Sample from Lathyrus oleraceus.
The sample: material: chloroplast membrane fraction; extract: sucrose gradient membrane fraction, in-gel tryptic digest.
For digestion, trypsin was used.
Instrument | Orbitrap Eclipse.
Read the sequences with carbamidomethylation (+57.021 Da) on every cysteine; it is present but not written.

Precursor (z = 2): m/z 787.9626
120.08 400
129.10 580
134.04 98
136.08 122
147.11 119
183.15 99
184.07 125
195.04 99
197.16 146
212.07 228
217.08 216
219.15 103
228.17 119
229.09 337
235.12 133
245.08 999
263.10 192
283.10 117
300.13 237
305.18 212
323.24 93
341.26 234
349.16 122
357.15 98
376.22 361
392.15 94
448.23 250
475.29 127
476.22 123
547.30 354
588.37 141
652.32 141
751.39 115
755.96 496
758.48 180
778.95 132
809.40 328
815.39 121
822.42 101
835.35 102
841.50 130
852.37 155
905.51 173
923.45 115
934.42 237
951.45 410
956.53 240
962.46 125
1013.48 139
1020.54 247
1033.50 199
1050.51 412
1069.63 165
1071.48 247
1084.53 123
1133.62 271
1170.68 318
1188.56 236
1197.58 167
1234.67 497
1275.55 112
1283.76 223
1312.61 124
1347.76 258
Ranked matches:
- KVITLDM[Oxidation]GLLVAGTK | 0.99
Chemical formula: C70H127N17O21S | Monoisotopic mass: 1573.9113 Da | Mass error: -0.4 ppm | Bonds covered: 11 of 14 | Measured neutral mass: 1573.911 Da | Order not fixed by the main ion series: K1-V2, G8-L9, G13-T14
Labelled peaks:
- 129.10: y1-H2O
- 147.11: y1
- 228.17: b2
- 305.18: y3
- 323.24: b3-H2O
- 341.26: b3
- 376.22: y4
- 475.29: y5
- 588.37: y6
- 755.96: precursor-CH4SO++
- 758.48: y8
- 905.51: y9
- 1020.54: y10
- 1069.63: y11-CH4SO
- 1133.62: y11
- 1170.68: y12-CH4SO
- 1234.67: y12
- 1283.76: y13-CH4SO
- 1347.76: y13